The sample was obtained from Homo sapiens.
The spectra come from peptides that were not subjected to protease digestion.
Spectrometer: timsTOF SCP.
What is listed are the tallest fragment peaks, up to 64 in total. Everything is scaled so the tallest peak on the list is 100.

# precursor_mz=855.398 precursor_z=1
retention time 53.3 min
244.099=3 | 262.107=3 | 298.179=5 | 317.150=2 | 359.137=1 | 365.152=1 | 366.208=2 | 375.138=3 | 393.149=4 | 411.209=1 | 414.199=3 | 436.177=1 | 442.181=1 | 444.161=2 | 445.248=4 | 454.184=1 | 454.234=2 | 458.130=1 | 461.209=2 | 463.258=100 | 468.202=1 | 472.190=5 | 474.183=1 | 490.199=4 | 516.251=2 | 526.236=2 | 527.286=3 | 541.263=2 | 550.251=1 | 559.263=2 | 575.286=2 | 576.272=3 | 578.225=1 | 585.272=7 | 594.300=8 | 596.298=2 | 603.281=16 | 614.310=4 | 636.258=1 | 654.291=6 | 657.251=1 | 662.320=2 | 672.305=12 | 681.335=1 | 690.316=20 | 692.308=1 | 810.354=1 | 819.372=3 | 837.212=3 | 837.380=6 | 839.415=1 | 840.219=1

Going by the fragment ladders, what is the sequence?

Precursor m/z 855.398, charge 1+, neutral mass 854.391 Da.

y ladder, read from the C-terminal end, beginning with water plus a proton (19.018):
y(n) 366.208: +347.190 = an unresolved gap
y(n) 463.258: +97.050 = P
y(n) 594.300: +131.042 = M
y(n) 681.335: +87.035 = S
What remains between the final y ion and the whole peptide (MH+)? 174.06 = maybe A + C, or S + S; order not shown

The b series is read from the N-terminus and starts from a proton (1.007):
b(n) 262.107: +261.100 = maybe F + N; order not shown
b(n) 393.149: +131.042 = M
b(n) 490.199: +97.050 = P
b(n) 603.281: +113.082 = L/I
b(n) 690.316: +87.035 = S
Mass difference, last b ion to MH+ minus H2O: 147.07 = F

From these steps alone: (174.06 Da)SMPLSF. Leu and Ile weigh the same, so both are written L.

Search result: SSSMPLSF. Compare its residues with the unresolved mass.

174.06 Da is SS, whose residues add up to 174.064.
Peptide mass: 854.384 Da (calculated).

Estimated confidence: almost certain
Ions assigned:
* 262.107 = b3
* 298.179 = int PLS
* 365.152 = a4
* 366.208 = y3
* 375.138 = b4-H2O
* 393.149 = b4
* 445.248 = y4-H2O
* 463.258 = y4
* 472.190 = b5-H2O
* 490.199 = b5
* 575.286 = a6
* 585.272 = b6-H2O
* 594.300 = y5
* 603.281 = b6
* 662.320 = a7
* 672.305 = b7-H2O
* 681.335 = y6
* 690.316 = b7
* 837.380 = precursor-H2O